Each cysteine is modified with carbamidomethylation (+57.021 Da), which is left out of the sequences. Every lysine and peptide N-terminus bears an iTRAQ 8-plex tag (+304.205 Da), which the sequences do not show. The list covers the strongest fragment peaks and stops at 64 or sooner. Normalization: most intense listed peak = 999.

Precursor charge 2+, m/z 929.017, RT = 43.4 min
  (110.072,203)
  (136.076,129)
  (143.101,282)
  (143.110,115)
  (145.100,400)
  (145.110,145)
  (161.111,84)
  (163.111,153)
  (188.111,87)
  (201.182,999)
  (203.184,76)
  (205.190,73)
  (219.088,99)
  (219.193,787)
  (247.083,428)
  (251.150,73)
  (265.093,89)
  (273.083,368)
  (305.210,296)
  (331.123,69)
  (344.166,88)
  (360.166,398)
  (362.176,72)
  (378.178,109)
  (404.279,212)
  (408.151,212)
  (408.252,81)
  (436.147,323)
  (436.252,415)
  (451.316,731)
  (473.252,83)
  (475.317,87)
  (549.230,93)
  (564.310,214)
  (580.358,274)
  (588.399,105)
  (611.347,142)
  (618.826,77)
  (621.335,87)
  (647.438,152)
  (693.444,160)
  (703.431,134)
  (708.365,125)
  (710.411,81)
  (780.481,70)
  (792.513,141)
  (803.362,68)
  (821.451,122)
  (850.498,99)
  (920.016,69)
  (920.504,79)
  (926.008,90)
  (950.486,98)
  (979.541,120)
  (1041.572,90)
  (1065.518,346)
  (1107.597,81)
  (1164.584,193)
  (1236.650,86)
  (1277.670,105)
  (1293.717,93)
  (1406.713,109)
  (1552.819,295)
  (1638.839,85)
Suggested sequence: MQGSIEDVIEK
Reliability: 99%
Other possibilities: none
Modifications: only the fixed ones | Formula: C66[13C]14H137N19[15N]2O26S | Theoretical neutral mass: 1856.0175 Da | Explained intensity: 31% | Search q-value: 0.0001 | Cleavage: one end was not made by the enzyme | Order not fixed by the main ion series: none
Marked peaks: 305.21 cleaved tag; 436.25 b1; 451.32 y1; 564.31 b2; 580.36 y2; 621.34 b3; 693.44 y3; 708.37 b4; 792.51 y4; 821.45 b5; 920.02 precursor-H2O++; 920.50 precursor-NH3++; 950.49 b6; 1065.52 b7; 1164.58 b8; 1277.67 b9; 1293.72 y9; 1406.71 b10

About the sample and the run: Species: Penaeus vannamei. The sample: material: hepatopancreas; treatment: white spot syndrome virus infection; time: 12 h post infection. Peptides were generated by digestion with trypsin. Instrument: Q Exactive HF.